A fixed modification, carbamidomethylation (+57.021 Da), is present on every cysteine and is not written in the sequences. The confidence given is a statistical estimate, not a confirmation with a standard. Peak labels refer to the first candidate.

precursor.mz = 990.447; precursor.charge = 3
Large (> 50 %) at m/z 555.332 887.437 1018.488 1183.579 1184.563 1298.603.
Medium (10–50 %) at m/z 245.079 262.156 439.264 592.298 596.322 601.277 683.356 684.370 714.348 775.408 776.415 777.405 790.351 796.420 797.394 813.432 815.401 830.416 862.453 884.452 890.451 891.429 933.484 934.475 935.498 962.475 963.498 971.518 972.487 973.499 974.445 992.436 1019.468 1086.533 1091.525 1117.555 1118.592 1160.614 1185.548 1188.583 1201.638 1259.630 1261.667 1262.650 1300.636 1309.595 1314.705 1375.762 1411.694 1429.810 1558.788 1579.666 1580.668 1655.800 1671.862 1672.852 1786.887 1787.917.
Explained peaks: y6 at 596.322, y7 at 683.356, b6 at 714.348, b7-H2O at 797.394, b7 at 815.401, y8 at 830.416, y9 at 887.437, a8 at 934.475, b8 at 962.475, y10 at 1018.488, b9 at 1091.525, y11 at 1117.555, y12 at 1188.583, y13 at 1259.630, b13 at 1579.666, b13 isotope at 1580.668
Leading candidate: RAEEDLTFEEDDEMAAVMGFSGFGSTK
Confidence in the match: good, 90%
PTMs: none
Chemical formula: C126H189N31O48S2
Share of listed intensity explained: 25%
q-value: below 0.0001
Protein match: Zinc finger matrin-type protein 2 (ZMAT2, Q96NC0)
Position in protein: 170-196
Taxon: Homo sapiens
Residues the ladder does not order: R1-L6, E10-E13, G22-K27

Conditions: Source species: Homo sapiens. Recorded for this sample: strain: HK-2; material: cells. The digesting enzyme was trypsin. Spectra were recorded on Q Exactive using HCD fragmentation.